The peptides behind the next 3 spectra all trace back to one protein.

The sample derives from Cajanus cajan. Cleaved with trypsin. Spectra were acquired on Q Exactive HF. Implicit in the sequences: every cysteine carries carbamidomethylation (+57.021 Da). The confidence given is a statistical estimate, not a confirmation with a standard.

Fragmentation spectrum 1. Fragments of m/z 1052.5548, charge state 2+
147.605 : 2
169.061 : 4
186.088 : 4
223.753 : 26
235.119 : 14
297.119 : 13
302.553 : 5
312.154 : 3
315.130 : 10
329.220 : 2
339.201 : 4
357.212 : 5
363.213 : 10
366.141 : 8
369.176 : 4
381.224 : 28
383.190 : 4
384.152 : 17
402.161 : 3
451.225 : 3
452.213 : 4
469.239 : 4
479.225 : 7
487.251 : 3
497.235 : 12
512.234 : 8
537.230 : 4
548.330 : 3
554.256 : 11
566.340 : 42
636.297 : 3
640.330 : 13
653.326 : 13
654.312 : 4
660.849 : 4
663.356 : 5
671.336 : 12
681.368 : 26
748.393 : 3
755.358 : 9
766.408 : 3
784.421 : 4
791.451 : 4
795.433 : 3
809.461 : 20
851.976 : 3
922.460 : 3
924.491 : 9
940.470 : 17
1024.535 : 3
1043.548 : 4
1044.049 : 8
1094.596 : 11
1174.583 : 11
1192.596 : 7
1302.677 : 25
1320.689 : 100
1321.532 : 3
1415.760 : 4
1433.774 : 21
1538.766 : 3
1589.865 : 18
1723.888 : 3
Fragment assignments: 381.224 y3; 566.340 y5; 681.368 y6; 809.461 y7; 924.491 y8; 1094.596 y10; 1320.689 y12; 660.849 y12²⁺; 1433.774 y13; 1589.865 y15; 795.433 y15²⁺; 851.976 y16²⁺; 315.130 b3; 402.161 b4; 671.336 b7; 784.421 b8; 1538.766 b15; 1723.888 b17; 363.213 y3-H2O; 1302.677 y12-H2O; 1415.760 y13-H2O; 169.061 b2-H2O; 297.119 b3-H2O; 384.152 b4-H2O; 497.235 b5-H2O; 554.256 b6-H2O; 653.326 b7-H2O; 654.312 b7-NH3; 766.408 b8-H2O; 1043.548 precursor-H2O²⁺; 1044.049 precursor-NH3²⁺; 186.088 internal-GQ; 235.119 internal-PH; 357.212 internal-IDK; 512.234 internal-PEGID; 640.330 internal-PEGIDK
Putative peptide: EGQSIGVIPEGIDKN[+0.9840]GKPHK
Confidence: 99%
Close rivals: none

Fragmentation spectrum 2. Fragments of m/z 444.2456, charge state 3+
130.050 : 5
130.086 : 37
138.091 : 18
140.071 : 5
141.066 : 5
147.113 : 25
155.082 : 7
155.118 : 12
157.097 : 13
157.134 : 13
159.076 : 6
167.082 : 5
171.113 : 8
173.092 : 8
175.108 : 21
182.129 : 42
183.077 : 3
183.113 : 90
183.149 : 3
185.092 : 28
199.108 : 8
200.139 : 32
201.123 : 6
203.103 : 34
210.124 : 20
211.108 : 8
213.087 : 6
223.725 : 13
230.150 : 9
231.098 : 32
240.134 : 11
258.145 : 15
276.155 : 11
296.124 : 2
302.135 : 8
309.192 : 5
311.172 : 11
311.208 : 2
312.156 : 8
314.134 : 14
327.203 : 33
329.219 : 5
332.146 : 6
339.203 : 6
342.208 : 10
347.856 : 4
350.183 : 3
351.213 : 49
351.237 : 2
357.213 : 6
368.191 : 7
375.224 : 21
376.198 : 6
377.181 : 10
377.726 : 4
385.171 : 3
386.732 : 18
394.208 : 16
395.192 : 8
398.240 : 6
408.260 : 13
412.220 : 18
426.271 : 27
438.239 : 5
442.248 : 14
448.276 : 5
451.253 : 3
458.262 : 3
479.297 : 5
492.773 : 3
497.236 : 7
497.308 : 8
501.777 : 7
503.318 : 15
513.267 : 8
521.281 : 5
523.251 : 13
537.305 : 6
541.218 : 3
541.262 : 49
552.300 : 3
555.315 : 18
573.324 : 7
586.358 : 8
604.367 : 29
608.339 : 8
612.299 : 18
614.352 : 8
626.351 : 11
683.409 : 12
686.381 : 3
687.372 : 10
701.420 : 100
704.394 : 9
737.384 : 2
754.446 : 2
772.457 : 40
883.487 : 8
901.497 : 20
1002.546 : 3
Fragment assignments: 147.113 y1; 276.155 y2; 375.224 y3; 503.318 y4; 604.367 y5; 701.420 y6; 351.213 y6²⁺; 772.457 y7; 386.732 y7²⁺; 901.497 y8; 451.253 y8²⁺; 1002.546 y9; 501.777 y9²⁺; 552.300 y10²⁺; 130.086 y1-NH3; 258.145 y2-H2O; 357.213 y3-H2O; 586.358 y5-H2O; 683.409 y6-H2O; 342.208 y6-H2O²⁺; 754.446 y7-H2O; 377.726 y7-H2O²⁺; 883.487 y8-H2O; 442.248 y8-H2O²⁺; 492.773 y9-H2O²⁺; 210.124 b2-H2O; 211.108 b2-NH3; 311.172 b3-H2O; 312.156 b3-NH3; 412.220 b4-H2O; 541.262 b5-H2O; 612.299 b6-H2O; 200.139 a2; 438.239 precursor-H2O³⁺; 171.113 internal-PT-CO; 175.108 internal-TT-CO; 183.113 internal-VT-H2O; 185.092 internal-TT-H2O; 199.108 internal-PT; 201.123 internal-VT; 203.103 internal-TT; 213.087 internal-TE-H2O; 230.150 internal-TK; 231.098 internal-TE; 302.135 internal-TEA; 309.192 internal-PTK-H2O; 311.208 internal-TKV-H2O; 314.134 internal-TTE-H2O; 327.203 internal-PTK; 329.219 internal-TKV; 332.146 internal-TTE; 398.240 internal-APTK; 426.271 internal-PTKV; 458.262 internal-TKVE; 555.315 internal-PTKVE
Putative peptide: QVTTEAPTKVEK
Confidence: 99%
Close rivals: none

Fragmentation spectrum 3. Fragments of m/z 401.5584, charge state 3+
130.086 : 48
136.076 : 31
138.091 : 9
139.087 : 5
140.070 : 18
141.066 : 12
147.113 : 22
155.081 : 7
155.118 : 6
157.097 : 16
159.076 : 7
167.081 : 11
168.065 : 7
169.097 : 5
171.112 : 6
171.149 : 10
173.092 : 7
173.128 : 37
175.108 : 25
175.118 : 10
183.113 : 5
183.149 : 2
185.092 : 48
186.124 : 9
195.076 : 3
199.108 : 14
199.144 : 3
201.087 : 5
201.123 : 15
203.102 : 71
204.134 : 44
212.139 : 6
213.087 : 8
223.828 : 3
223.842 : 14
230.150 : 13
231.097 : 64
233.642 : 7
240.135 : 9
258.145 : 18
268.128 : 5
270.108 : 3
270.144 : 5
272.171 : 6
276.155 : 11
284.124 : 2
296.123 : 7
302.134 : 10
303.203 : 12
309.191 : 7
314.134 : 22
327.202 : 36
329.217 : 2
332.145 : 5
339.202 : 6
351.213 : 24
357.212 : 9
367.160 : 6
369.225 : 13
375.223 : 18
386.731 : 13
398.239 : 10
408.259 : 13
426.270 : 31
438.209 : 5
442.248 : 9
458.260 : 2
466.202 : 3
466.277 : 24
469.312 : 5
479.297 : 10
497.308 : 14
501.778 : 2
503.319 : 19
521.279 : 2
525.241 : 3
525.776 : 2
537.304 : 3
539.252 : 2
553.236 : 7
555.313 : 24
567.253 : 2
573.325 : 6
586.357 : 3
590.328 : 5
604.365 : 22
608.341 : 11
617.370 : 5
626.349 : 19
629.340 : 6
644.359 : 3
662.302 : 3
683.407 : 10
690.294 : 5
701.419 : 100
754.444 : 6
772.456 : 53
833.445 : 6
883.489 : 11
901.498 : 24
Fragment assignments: 147.113 y1; 276.155 y2; 375.223 y3; 503.319 y4; 604.365 y5; 701.419 y6; 351.213 y6²⁺; 772.456 y7; 386.731 y7²⁺; 901.498 y8; 501.778 y9²⁺; 201.123 b2; 130.086 y1-NH3; 258.145 y2-H2O; 357.212 y3-H2O; 586.357 y5-H2O; 683.407 y6-H2O; 754.444 y7-H2O; 883.489 y8-H2O; 442.248 y8-H2O²⁺; 183.113 b2-H2O; 173.128 a2; 270.144 internal-APT; 284.124 internal-TEA-H2O; 302.134 internal-TEA; 309.191 internal-PTK-H2O; 314.134 internal-TTE-H2O; 327.202 internal-PTK; 329.217 internal-TKV; 332.145 internal-TTE; 398.239 internal-APTK; 426.270 internal-PTKV; 458.260 internal-TKVE; 555.313 internal-PTKVE
Putative peptide: VTTEAPTKVEK
Confidence: 99%
Close rivals: none

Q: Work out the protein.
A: Ferredoxin--NADP reductase, chloroplastic (KK1_013115, A0A151TIC0).

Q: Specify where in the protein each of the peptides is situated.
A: QVTTEAPTKVEK (55-66), VTTEAPTKVEK (56-66), EGQSIGVIPEGIDKNGKPHK (120-139).

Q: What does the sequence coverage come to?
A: 32 of 362 residues covered (9%).